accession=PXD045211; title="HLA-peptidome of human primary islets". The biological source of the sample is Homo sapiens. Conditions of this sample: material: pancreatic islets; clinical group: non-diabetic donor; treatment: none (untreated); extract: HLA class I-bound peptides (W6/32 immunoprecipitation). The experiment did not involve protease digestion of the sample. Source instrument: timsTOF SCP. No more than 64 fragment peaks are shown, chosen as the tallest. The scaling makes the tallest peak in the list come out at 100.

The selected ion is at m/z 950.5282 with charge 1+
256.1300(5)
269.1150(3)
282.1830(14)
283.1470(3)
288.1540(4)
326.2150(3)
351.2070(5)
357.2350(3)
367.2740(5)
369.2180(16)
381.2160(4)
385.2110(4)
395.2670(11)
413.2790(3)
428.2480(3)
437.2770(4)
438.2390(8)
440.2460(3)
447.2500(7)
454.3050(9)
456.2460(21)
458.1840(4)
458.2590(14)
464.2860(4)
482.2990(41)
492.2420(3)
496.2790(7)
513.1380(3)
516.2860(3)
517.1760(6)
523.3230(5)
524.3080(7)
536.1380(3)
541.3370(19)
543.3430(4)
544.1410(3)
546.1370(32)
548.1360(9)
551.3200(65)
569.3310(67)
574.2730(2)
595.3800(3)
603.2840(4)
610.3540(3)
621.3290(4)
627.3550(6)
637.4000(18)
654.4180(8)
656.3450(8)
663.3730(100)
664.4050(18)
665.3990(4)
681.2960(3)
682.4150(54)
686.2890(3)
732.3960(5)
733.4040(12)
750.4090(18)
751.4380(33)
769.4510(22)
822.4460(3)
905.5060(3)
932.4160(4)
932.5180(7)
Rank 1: SISPALLSY (high)
Chemical formula: C44H71N9O14
Precursor error: +9.3 ppm
Share of listed intensity explained: 70%
Protein's organism: Homo sapiens
Identified fragments: 663.3730 y6, 569.3310 b6, 551.3200 b6-H2O, 682.4150 b7, 482.2990 internal PALLS, 751.4380 b8-H2O, 769.4510 b8, 456.2460 b5, 541.3370 a6, 664.4050 b7-H2O, 750.4090 y7, 369.2180 internal ISPA, 282.1830 internal PAL, 395.2670 internal PALL, 654.4180 a7, 438.2390 b5-H2O, 932.5180 p-H2O, 732.3960 y7-H2O, 256.1300 internal SPA, 665.3990 b7-H2O iso1, 385.2110 b4, 288.1540 b3, 428.2480 a5, 269.1150 y2